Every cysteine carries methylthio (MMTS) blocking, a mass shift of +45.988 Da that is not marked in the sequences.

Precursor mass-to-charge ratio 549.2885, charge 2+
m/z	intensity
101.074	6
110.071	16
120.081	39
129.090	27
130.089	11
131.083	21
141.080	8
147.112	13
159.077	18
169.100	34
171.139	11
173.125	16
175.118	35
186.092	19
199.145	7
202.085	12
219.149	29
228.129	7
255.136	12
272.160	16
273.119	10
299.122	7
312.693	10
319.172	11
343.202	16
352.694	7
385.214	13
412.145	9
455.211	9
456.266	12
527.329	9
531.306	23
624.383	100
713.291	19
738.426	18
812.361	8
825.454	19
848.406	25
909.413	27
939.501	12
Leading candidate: SANSNPALAPR
Probability correct: 0.99
Mods: none; Formula: C45H76N16O16; Calculated monoisotopic mass: 1096.5625 Da; Intensity explained: 37%; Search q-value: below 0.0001; Measured neutral mass: 1096.562 Da; Order not fixed by the main ion series: S1-A2, A7-L8, A9-P10
Marked peaks:
| m/z | ion |
|---|---|
| 175.118 | y1 |
| 343.202 | y3 |
| 527.329 | y5 |
| 624.383 | y6 |
| 312.693 | y6²⁺ |
| 738.426 | y7 |
| 825.454 | y8 |
| 939.501 | y9 |
| 159.077 | b2 |
| 273.119 | b3 |
| 131.083 | a2 |

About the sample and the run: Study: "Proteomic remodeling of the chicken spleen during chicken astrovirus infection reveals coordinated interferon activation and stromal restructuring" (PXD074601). The material is from Gallus gallus. Recorded for this sample: strain: specific-pathogen-free White Leghorn; material: spleen; time: 4 days post-infection. Enzymatic digestion was performed using trypsin. Data acquired on Q Exactive.